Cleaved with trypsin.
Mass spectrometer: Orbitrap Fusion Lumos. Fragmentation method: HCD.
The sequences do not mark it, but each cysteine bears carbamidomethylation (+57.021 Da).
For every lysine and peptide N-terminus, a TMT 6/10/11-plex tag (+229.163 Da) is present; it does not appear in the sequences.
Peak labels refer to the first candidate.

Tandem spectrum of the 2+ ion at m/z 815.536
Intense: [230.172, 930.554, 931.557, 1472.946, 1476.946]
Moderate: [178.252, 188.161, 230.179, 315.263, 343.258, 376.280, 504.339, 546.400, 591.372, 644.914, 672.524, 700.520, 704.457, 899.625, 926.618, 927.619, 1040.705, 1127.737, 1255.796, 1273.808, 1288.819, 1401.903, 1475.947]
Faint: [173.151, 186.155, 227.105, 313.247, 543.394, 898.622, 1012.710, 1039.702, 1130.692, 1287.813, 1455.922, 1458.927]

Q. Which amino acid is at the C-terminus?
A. Lysine, i.e. K.

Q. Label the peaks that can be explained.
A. 376.280 = y1, 504.339 = y2, 591.372 = y3, 704.457 = y4, 930.554 = y6, 1287.813 = y7, 343.258 = b1, 700.520 = b2, 926.618 = b4, 1039.702 = b5, 315.263 = a1, 672.524 = a2, 898.622 = a4, 230.172 = whole tag

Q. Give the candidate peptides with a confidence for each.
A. LKPEISQK
Assignment confidence: confident

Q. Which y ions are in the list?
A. y1, y2, y3, y4, y6 and y7.

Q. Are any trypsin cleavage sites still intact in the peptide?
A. The peptide contains none.

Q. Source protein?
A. Transcriptional regulator, MarR family (Dhaf_0324, B8G0X2), residues 49 to 56.